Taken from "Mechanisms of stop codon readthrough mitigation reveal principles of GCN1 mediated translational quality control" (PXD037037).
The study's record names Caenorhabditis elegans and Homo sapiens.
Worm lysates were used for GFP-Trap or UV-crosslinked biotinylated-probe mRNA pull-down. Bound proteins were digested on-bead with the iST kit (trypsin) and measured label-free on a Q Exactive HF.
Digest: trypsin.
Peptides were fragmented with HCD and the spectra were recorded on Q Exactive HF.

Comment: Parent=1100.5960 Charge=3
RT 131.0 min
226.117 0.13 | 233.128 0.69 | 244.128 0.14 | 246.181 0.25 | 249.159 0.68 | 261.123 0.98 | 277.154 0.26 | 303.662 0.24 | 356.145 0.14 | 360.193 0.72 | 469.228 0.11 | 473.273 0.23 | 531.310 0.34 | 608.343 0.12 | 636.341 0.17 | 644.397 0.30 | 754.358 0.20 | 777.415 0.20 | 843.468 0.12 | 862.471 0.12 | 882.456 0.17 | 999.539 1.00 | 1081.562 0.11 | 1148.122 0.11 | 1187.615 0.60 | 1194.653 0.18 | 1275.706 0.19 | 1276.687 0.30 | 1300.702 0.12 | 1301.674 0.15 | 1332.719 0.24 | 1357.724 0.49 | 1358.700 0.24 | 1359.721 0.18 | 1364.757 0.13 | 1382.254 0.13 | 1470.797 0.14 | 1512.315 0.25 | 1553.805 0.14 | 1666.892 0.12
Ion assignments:
m/z 246.181: y2
m/z 531.310: y5
m/z 644.397: y6
m/z 999.539: y9
m/z 1187.615: y11
m/z 1300.702: y12
m/z 1357.724: y13
m/z 1470.797: y14
m/z 1332.719: y24++
m/z 1382.254: y25++
m/z 1512.315: y27++
m/z 277.154: b2
m/z 636.341: b5
m/z 1275.706: b10
m/z 249.159: a2
m/z 608.343: a5
m/z 233.128: YP-CO internal
m/z 244.128: DK internal
m/z 261.123: YP internal
m/z 356.145: PEE internal
m/z 360.193: PYV internal
m/z 469.228: PEEL internal
m/z 473.273: PYVI internal
Top candidate: IYPYVIQELRPTLNELGISTPEELGLDKV
Conf.: fairly high, 90%
Error: -1.2 ppm
Cleavages seen: 12 of 28
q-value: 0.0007
From protein: Cytochrome c oxidase subunit 5A, mitochondrial (COX5A, P20674)
Protein positions: 122-150
Species: Homo sapiens
Cleavage: one end was not made by the enzyme
Residues whose order the peaks leave open: I1-Y2, P3-Y4, I6-R10, P11-E15, S19-T20, P21-E23, G25-D27, K28-V29